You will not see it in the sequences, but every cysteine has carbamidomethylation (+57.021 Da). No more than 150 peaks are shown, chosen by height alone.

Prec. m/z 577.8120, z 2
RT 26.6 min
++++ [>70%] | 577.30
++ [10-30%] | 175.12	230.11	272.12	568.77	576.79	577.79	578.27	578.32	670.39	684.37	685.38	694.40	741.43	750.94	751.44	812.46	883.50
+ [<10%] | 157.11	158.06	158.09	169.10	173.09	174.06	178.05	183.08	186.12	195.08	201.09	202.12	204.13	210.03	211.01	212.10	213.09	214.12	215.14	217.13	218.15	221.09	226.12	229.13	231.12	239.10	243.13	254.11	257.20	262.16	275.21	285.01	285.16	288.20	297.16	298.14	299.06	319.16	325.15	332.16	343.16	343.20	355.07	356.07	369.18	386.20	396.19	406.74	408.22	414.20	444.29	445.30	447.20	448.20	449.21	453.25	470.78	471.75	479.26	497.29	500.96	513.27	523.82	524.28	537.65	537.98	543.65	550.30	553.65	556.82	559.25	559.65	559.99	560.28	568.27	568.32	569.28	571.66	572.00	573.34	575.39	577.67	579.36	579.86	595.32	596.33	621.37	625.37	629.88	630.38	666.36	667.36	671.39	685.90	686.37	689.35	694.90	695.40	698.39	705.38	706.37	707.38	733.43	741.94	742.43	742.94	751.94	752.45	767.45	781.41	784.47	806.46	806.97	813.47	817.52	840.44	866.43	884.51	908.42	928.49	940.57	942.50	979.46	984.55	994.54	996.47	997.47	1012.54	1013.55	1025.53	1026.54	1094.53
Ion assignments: 175.12: y1 +R | 288.20: y2 +L | 670.39: y6 | 741.43: y7 +A | 812.46: y8 +A | 406.74: y8^2 | 883.50: y9 +A | 201.09: b2 +EA | 272.12: b3 +A | 343.16: b4 +A | 414.20: b5 +A | 157.11: y1-H2O | 158.09: y1-NH3 | 183.08: b2-H2O | 254.11: b3-H2O | 325.15: b4-H2O | 396.19: b5-H2O | 173.09: a2 | 386.20: a5 | 214.12: internal AAA | 285.16: internal AAAA | 671.39: y6 13C | 742.43: y7 13C | 813.47: y8 13C | 884.51: y9 13C
Candidates, best first: {"EAAAAAAVDPLR": "99%"}
Modified residues: none; Elemental formula: C49H83N15O17; Mass error: +0.3 ppm; Bond coverage: 7 of 11; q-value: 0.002; Protein match: Uncharacterized protein (CHLRE_02g083354v5, A0A2K3E0P2); Precursor neutral mass: 1153.609 Da; Order taken from the database: E1-A2, A7-P10

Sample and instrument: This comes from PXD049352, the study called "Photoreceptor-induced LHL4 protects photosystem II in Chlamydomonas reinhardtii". The origin of the sample is Chlamydomonas reinhardtii. The digest was prepared with trypsin. Which instrument? Orbitrap Exploris 480.